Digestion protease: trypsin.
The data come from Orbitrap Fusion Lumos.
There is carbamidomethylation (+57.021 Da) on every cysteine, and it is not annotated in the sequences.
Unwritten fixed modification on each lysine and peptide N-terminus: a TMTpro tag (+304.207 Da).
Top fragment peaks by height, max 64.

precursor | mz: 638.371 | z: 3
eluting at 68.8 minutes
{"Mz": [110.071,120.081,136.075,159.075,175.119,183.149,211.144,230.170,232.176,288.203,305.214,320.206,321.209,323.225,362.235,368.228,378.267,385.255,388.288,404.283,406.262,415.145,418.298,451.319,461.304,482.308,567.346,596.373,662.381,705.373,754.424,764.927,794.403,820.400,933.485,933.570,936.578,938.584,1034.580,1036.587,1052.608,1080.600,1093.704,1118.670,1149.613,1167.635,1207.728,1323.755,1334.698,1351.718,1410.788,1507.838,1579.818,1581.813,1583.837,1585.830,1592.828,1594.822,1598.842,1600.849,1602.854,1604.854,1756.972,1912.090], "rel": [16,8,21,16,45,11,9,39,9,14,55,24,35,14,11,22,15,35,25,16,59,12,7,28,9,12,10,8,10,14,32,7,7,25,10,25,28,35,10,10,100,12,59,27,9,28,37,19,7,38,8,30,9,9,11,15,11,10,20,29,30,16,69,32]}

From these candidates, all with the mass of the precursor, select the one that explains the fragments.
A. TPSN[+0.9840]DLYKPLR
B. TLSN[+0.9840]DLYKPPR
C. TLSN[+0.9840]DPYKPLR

It is A, TPSN[+0.9840]DLYKPLR. Matched b and y ions by option: 14 for A, 4 for B and 8 for C.

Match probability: 0.99
Assigned peaks:
136.075: Y immonium
175.119: y1
288.203: y2
305.214: cleaved tag
368.228: y3-NH3
378.267: a1
385.255: y3
406.262: b1
415.145: internal PSN[+0.9840]D
662.381: y8^2
705.373: b4
754.424: y10^2
764.927: b8^2
820.400: b5
933.485: b6
1093.704: y6
1323.755: y8
1410.788: y9
1507.838: y10